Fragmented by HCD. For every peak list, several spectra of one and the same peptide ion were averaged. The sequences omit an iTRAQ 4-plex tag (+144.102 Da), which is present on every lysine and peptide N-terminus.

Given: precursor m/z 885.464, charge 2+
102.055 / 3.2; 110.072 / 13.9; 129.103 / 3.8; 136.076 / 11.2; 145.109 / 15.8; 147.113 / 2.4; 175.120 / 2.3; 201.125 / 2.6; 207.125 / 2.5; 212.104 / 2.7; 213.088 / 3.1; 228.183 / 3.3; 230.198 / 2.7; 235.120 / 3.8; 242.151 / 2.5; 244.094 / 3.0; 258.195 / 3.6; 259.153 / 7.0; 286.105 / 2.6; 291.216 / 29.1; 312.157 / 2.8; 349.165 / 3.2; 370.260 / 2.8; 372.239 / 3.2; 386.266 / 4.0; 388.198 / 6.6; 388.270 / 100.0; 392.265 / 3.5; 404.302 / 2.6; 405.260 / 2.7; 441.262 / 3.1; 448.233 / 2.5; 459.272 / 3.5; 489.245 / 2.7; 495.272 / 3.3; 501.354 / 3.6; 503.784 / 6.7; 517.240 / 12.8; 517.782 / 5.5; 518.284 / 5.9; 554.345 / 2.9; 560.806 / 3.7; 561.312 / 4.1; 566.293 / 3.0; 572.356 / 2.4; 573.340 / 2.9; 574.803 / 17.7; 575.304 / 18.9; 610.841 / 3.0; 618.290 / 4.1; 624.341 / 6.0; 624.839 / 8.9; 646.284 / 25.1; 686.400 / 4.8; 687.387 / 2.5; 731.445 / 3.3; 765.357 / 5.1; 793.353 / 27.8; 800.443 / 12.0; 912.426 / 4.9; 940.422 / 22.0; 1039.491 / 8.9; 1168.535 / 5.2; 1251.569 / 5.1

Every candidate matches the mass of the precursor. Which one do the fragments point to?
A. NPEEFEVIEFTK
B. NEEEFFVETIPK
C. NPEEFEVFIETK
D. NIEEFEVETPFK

Candidate B: NEEEFFVETIPK. Counting the matched b and y ions gives 3 for A, 12 for B, 3 for C and 3 for D.

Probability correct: 0.99
Peak annotations:
- 291.216: y1+
- 388.270: y2+
- 501.354: y3+
- 731.445: y5+
- 259.153: b1+
- 388.198: b2+
- 517.240: b3+
- 646.284: b4+
- 793.353: b5+
- 940.422: b6+
- 1039.491: b7+
- 1168.535: b8+
- 370.260: y2-H2O+
- 1251.569: b9-H2O+
- 489.245: a3+
- 618.290: a4+
- 765.357: a5+
- 912.426: a6+
- 102.055: imm E
- 145.109: tag ion